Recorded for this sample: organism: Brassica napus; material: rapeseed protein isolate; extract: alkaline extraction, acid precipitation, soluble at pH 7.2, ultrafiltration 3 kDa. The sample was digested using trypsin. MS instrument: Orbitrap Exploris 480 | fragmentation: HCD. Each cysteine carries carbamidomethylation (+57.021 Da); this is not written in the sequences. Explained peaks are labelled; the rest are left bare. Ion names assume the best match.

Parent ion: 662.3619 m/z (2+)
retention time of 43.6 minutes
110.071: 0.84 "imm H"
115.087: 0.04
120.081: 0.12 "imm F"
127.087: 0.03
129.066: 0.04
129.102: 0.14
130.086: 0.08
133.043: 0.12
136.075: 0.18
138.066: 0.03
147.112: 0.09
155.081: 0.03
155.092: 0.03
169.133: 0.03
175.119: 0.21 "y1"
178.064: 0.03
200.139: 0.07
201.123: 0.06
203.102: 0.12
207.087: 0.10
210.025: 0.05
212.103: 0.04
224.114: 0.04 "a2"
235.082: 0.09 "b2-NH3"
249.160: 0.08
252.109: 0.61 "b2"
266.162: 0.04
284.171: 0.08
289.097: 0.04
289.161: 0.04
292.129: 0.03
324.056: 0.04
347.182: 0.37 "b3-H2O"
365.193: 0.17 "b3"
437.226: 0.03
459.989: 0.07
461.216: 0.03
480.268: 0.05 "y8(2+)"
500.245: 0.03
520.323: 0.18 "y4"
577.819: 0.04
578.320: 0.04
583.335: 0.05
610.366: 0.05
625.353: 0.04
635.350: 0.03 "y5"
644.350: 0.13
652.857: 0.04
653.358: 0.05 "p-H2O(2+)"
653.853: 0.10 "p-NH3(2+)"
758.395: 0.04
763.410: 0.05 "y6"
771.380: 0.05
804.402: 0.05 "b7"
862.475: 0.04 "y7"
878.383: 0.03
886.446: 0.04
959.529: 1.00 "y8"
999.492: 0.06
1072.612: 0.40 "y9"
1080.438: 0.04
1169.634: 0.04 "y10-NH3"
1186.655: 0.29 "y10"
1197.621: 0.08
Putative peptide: HNLPVQDFVVR (very high, 99%)
Mods: none
Elemental formula: C60H94N18O16
Calculated monoisotopic mass: 1322.7095 Da
Precursor error: -0.2 ppm
Share of listed intensity explained: 65%
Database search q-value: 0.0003
Measured neutral mass: 1322.709 Da